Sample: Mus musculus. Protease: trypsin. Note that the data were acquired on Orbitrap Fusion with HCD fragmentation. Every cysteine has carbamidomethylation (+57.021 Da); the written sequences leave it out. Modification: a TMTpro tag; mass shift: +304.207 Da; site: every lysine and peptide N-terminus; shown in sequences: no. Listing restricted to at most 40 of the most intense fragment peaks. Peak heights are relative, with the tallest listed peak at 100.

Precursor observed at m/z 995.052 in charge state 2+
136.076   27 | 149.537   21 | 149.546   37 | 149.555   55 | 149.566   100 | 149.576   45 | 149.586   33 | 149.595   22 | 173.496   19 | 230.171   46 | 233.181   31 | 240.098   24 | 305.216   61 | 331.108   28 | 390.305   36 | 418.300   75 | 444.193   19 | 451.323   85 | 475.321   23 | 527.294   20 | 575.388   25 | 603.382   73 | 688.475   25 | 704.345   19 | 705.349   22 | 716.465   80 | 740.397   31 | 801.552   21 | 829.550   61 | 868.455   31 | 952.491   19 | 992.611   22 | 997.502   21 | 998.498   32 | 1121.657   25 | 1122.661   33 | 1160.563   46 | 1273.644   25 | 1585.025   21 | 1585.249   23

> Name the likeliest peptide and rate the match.
LGQLIYEQCEK
Confidence in the match: secure
Runners-up: none close

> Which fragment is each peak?
- y_1, 451.323
- y_3, 740.397
- y_4, 868.455
- y_5, 997.502
- y_6, 1160.563
- y_7, 1273.644
- b_1, 418.300
- b_2, 475.321
- b_3, 603.382
- b_4, 716.465
- b_5, 829.550
- b_6, 992.611
- b_7, 1121.657
- a_1, 390.305
- a_3, 575.388
- a_4, 688.475
- a_5, 801.552
- imm. Y, 136.076
- tag ion, 305.216
- b_7 M+1, 1122.661

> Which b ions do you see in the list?
b1, b2, b3, b4, b5, b6 and b7.